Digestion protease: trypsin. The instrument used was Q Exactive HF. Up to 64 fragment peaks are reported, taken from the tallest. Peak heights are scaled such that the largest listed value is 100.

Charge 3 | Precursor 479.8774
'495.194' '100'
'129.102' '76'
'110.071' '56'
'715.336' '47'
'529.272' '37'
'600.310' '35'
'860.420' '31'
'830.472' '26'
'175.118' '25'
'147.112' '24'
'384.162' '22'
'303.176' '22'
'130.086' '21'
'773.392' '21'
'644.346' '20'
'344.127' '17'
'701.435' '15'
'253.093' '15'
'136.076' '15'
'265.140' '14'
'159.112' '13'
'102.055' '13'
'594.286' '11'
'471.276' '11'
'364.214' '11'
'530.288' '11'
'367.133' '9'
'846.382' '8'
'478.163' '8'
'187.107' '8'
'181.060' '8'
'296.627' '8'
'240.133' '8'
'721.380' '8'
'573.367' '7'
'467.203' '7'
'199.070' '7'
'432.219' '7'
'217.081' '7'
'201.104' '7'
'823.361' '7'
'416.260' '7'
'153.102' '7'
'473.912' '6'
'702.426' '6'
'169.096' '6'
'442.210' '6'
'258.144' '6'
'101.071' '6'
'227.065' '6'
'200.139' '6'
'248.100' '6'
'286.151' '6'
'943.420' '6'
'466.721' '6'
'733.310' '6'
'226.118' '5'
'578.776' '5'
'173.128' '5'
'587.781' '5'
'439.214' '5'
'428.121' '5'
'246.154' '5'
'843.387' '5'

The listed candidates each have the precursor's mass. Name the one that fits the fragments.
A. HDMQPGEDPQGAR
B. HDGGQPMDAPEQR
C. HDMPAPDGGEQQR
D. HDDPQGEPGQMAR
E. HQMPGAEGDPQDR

The peptide is HDGGQPMDAPEQR (B).

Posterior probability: 0.99
Marked peaks:
mz,ion
175.12,y1
303.18,y2
432.22,y3
529.27,y4
265.14,y4++
600.31,y5
715.34,y6
846.38,y7
943.42,y8
253.09,b2
367.13,b4
495.19,b5
248.10,b5++
296.63,b6++
286.15,y2-NH3
478.16,b5-NH3
169.10,int(AP)
226.12,int(QP)
344.13,int(PMD)
101.07,imm(Q)
102.06,imm(E)
110.07,imm(H)